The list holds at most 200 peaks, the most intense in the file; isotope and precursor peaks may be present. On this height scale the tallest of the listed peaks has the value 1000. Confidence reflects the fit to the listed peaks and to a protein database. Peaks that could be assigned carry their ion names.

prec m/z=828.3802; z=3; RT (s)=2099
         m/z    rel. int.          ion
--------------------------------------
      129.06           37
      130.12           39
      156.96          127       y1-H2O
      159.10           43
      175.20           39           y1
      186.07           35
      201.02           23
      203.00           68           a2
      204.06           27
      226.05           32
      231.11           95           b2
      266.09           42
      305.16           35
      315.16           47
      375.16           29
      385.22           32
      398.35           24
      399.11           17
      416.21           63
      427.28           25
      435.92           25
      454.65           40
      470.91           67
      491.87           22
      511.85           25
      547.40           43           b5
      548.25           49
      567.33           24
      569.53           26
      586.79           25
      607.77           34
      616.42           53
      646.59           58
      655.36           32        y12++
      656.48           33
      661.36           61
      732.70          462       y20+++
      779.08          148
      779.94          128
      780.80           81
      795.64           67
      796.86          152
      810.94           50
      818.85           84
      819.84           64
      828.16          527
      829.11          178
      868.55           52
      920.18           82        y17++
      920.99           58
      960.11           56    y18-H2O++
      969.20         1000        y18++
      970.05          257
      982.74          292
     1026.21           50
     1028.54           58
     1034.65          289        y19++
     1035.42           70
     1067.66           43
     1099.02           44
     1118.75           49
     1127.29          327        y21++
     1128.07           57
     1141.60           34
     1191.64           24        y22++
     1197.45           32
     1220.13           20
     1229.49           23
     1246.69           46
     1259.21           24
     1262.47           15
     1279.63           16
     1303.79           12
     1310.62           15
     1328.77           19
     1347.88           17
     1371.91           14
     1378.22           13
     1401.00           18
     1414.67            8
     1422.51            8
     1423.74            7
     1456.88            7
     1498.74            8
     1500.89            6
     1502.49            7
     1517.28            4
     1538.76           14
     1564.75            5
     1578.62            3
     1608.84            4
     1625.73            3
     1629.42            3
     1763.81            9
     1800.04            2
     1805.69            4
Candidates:
  TEGQMPSSSRLELSSSASSQEER	firm
Modified residues: none; Molecular formula: C97H163N31O43S; Monoisotopic mass: 2482.1242 Da; Error: -2.2 ppm; Intensity explained: 40%; Bonds covered: 8 of 22; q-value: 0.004; Source protein: Activating molecule in BECN1-regulated autophagy protein 1 (Ambra1, A2AH22); Protein's organism: Mus musculus; Residues the ladder does not order: S7-L11, E12-E22

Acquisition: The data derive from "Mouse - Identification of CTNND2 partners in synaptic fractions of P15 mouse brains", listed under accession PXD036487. Species of origin: Mus musculus. Sample details: strain: Swiss; material: brain synaptic membrane fraction; time: postnatal day 15. The protease here was trypsin. Fragmentation: HCD; instrument: Orbitrap Fusion. Fragment masses are of low resolution, good to about 0.5 m/z.